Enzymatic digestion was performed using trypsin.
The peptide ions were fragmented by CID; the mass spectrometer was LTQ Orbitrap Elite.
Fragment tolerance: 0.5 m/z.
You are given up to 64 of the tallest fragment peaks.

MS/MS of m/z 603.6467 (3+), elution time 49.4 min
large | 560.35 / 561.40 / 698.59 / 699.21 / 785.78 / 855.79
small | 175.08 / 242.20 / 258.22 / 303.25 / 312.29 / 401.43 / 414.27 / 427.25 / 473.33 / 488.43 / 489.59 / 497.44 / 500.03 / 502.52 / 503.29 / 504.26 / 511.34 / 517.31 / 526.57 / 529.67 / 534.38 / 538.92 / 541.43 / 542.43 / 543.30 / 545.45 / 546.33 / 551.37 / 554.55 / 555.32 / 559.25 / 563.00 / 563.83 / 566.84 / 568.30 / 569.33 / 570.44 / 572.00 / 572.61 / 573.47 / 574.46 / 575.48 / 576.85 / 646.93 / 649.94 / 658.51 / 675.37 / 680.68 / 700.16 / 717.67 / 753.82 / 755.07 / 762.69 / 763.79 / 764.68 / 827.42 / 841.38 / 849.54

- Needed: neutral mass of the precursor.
  1807.918 Da = 3 × (m/z − 1.00728).

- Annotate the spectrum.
  175.08 y1 +R | 517.31 y5 | 675.37 y7 +TG | 649.94 y13++ | 698.59 y14++ +P | 762.69 y15++ +Q | 855.79 y17++ +GE | 414.27 b4 | 511.34 b5 +P | 764.68 b7 +PR | 568.30 b11++ | 646.93 b13++ +TG | 258.22 a3

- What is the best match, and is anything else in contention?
  VGEQPPRPATTTGAAAER [high]